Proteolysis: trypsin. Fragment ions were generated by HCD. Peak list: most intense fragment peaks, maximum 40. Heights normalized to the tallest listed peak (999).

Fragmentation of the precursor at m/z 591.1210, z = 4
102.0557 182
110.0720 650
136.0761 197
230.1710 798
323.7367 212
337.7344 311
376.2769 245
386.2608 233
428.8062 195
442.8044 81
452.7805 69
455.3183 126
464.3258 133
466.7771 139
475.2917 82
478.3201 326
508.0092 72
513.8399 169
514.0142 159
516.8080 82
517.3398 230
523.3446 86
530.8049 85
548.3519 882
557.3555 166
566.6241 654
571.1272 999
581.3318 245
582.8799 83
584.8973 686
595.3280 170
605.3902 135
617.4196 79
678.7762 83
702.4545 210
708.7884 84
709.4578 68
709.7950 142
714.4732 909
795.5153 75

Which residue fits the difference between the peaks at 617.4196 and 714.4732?
The step is 97.0536; proline (P) has residue mass 97.0528 and matches it.

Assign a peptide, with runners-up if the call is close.
[+229.1629]-SK[+229.1629]PLAAS[+79.9663]PK[+229.1629]PGALK[+229.1629] (0.99)

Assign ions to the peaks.
* 714.47 = y5
* 548.35 = b7-H3PO4 2+
* 230.17 = cleaved tag
* 584.90 = y7 2+
* 566.62 = parent-H3PO4 4+
* 478.32 = b5 2+
* 337.73 = b2 2+
* 376.28 = y1
* 386.26 = b3 2+
* 513.84 = b6 2+
* 455.32 = internal-K[+229.1629]P
* 442.80 = b4 2+
* 617.42 = y4
* 795.52 = y12-H3PO4 2+

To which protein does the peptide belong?
Microtubule-associated protein 1B (Map1b, P14873), residues 2261 to 2274.

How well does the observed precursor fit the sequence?
From the calculated m/z, 591.1165, an error of +7.7 ppm follows.

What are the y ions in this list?
y1, y4, y5 and y7.

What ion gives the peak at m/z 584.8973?
That peak, m/z 584.8973, is y7 2+: the last 7 residues (PKPGALK), charge 2+.